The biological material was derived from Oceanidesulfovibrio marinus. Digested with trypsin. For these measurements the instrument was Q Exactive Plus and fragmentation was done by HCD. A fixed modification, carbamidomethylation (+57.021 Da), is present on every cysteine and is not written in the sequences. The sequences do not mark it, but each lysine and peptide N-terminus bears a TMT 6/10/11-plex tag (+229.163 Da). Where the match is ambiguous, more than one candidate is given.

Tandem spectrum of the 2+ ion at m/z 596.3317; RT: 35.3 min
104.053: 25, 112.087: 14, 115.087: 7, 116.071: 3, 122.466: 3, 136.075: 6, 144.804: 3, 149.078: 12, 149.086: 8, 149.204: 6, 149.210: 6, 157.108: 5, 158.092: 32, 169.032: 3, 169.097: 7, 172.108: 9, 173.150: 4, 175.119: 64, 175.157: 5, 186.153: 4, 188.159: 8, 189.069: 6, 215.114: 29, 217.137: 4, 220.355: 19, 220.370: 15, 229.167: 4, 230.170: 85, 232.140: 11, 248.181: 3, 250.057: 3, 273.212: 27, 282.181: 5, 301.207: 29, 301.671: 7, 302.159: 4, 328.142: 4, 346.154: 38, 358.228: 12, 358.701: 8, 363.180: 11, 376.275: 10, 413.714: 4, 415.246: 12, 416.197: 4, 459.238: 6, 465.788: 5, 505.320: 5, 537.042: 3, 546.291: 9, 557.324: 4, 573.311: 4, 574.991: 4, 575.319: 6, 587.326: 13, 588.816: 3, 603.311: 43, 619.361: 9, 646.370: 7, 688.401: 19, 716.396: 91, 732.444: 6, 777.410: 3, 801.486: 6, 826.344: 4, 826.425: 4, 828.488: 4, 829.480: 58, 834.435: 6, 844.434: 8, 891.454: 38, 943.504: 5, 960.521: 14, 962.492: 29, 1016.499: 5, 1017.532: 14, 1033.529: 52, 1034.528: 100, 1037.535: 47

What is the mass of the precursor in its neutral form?
The neutral mass is 1190.649 Da, from (m/z − 1.00728) × 2.

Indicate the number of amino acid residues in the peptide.
Residue count: 10.

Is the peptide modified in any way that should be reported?
None to report.

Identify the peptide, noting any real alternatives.
AGGMGLIMGR (confident, 99%)

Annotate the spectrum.
104.053	M immonium
112.087	R-NH3 immonium
157.108	y1-H2O
158.092	y1-NH3
175.119	y1
189.069	int GM
215.114	y2-NH3
230.170	whole tag
232.140	y2
273.212	a1
301.207	b1
346.154	y3-NH3
358.228	b2
363.180	y3
415.246	b3
459.238	y4-NH3
546.291	b4
575.319	a5
587.326	precursor-H2O++
603.311	b5
646.370	y6
688.401	a6
716.396	b6
777.410	y7
801.486	a7
829.480	b7
834.435	y8
891.454	y9
960.521	b8
1017.532	b9

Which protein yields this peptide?
fructose-bisphosphate aldolase (E8L03_18205, A0ABX6NJE4), residues 312 to 321 (shared; other genes: 1).